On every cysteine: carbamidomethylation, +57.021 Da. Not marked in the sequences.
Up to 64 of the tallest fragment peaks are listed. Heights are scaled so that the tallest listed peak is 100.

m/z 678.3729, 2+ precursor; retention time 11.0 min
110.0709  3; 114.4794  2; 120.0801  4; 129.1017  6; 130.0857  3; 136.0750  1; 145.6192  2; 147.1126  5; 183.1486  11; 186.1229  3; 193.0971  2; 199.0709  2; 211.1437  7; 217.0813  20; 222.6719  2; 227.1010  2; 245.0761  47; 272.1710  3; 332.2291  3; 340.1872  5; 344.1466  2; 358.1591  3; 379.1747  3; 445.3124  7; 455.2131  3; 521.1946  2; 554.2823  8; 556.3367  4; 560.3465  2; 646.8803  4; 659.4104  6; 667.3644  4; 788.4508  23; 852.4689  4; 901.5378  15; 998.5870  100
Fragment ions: y1 +K at 147.1126, y3 +GK at 332.2291, y4 +L at 445.3124, y6 +VD at 659.4104, y7 +E at 788.4508, y8 +I at 901.5378, y9 +P at 998.5870, y10^2+ +L at 556.3367, b2 +DE at 245.0761, b3 +L at 358.1591, b4 +P at 455.2131, y1-H2O at 129.1017, y1-NH3 at 130.0857, a2 at 217.0813, int LP-CO at 183.1486, int GK at 186.1229, int LP at 211.1437, int ELP at 340.1872, int EVD at 344.1466, int PIEVD at 554.2823, int PIEVDL at 667.3644
Rank 1: DELPIEVDLGKK
Posterior probability: 99%
Lower-ranked matches: n/a
Molecular formula: C60H102N14O21
Mass error: -2.3 ppm
Intensity explained: 88%
Backbone bonds with an ion: 8 of 11
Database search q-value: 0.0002
Residues the ladder does not order: D1-E2, V7-D8, G10-K11

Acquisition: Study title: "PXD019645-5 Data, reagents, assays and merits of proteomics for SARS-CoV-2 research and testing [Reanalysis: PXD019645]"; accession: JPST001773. The enzyme used for digestion was trypsin. Run on Orbitrap Fusion Lumos.